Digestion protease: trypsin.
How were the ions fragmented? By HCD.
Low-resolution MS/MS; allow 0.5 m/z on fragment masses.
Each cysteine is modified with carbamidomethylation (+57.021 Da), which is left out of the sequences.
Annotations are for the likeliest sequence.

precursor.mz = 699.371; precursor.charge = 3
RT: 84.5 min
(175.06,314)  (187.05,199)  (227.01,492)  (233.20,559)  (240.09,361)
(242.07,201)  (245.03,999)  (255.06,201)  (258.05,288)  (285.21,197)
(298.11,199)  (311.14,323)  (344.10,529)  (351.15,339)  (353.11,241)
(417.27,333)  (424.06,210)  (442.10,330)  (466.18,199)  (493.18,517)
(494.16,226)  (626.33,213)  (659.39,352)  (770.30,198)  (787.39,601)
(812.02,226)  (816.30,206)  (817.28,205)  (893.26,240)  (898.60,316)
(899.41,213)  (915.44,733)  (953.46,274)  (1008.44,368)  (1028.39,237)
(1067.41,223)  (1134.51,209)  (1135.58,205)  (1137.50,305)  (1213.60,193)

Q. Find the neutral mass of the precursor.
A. 2095.091 Da; that is (m/z − 1.00728) times 3.

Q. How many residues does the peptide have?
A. The peptide is 18 residues long.

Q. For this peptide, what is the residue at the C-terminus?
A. Arginine, R.

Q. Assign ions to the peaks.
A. y1 +R = 175.06, y3 +LE = 417.27, y5 +LE = 659.39, y6 +Q = 787.39, y7 +Q = 915.44, y8 +L = 1028.39, y10 +GQ = 1213.60, b2 +EQ = 258.05, b4 +AL = 442.10, b7 +QEA = 770.30, b2-H2O = 240.09

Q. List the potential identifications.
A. EQALQEALGQLQQLELER (99%)

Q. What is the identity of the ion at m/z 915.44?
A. Ion y7 is the peak at m/z 915.44: the last 7 residues (QQLELER), charge 1+.

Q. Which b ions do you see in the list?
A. b2, b4 and b7.

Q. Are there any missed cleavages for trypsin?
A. Missed cleavages: none.